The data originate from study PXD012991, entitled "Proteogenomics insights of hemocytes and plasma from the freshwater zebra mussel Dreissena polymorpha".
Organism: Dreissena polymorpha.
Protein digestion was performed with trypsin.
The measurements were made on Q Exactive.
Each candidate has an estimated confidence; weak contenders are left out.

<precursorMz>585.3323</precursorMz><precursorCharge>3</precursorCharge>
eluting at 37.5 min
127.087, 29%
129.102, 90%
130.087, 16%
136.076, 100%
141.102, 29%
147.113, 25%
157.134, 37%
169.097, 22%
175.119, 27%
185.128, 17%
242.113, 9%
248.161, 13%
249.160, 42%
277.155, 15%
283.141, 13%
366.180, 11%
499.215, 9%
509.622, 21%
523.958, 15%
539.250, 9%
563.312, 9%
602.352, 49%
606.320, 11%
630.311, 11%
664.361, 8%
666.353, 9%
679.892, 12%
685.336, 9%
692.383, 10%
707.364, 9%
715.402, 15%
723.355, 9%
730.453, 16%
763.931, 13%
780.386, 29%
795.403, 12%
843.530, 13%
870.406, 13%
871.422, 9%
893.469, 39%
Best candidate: no peptide assigned